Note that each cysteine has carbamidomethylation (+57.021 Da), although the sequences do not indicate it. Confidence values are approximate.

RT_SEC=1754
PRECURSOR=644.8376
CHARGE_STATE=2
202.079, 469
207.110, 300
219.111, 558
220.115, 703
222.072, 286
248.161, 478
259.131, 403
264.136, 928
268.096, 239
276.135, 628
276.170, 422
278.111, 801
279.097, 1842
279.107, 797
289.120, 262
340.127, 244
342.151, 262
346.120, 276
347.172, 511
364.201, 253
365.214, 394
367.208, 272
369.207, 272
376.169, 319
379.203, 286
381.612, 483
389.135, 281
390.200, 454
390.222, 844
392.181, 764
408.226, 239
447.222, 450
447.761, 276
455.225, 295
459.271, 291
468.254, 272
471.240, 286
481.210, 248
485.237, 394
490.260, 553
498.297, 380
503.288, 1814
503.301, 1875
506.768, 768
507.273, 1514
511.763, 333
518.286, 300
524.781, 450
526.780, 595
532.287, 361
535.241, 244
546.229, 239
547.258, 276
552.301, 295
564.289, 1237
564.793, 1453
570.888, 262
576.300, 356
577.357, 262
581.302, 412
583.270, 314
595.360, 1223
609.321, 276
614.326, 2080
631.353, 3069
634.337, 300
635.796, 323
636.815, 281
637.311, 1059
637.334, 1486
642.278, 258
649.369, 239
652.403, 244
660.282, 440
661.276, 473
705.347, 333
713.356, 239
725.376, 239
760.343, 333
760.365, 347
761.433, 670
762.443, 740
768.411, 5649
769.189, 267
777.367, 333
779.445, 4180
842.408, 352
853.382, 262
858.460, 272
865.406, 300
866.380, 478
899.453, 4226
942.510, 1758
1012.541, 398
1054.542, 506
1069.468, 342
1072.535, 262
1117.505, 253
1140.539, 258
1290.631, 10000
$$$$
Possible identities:
- AFQYPSPLHTK (confidence 99%)
Formula: C61H89N15O16; Calculated mass: 1287.6612 Da; Precursor error: -0.4 ppm; Matched intensity: 15%; Species: Caulobacter vibrioides; Precursor neutral mass: 1287.661 Da; Stretches of unproven order: P5-S6, L8-H9, T10-K11
Assignments: b2 (219.111) | y2 (248.161) | b3 (347.172) | y3-H2O (367.208) | y7^2 (390.222) | y4 (498.297) | y9-H2O^2 (526.780) | y5 (595.360) | y10^2 (609.321) | y7-H2O (761.433) | y7 (779.445) | y8 (942.510)
Probable co-eluting peptide: YDLMHQINTR (2+), giving y2 (276.170) | b2 (279.097) | b3 (392.181) | y5 (631.353) | b5 (660.282) | y6 (768.411) | y7 (899.453) | y8 (1012.541)

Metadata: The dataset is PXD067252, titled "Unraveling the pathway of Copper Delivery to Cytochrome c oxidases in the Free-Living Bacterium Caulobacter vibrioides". Species sampled: Caulobacter vibrioides NA1000. Sample conditions: strain: NA1000; material: whole cells. Protease used: trypsin. What were the spectra measured on? timsTOF Pro.